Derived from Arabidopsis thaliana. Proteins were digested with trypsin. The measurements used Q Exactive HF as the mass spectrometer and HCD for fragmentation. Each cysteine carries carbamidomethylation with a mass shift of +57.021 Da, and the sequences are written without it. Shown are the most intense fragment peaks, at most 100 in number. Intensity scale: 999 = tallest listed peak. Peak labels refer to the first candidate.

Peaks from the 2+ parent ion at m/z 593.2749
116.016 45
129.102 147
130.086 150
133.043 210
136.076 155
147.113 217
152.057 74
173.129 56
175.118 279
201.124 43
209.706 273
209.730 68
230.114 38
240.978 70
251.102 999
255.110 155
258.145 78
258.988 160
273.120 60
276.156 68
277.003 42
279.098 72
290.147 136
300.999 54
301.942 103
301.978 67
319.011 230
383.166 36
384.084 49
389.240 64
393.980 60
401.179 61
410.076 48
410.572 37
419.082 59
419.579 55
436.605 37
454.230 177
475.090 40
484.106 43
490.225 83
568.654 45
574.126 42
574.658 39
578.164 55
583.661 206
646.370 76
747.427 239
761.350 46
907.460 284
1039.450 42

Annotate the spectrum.
mz,ion
251.102,a(2)
907.460,y(7)
747.427,y(6)
147.113,y(1)
133.043,imm C(cam)
454.230,y(7)++
136.076,imm Y
130.086,y(1)-NH3
129.102,y(1)-H2O
258.145,y(2)-H2O
279.098,b(2)
276.156,y(2)
389.240,y(3)
1039.450,b(8)

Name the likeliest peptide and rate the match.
{"DYCTEKLEK": "99%"}

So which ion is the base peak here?
Peak at m/z 251.102, assigned a(2): the first 2 residues (DY), charge 1+, minus CO.

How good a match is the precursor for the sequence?
m/z calculated: 593.2764. Resulting error: -2.6 ppm.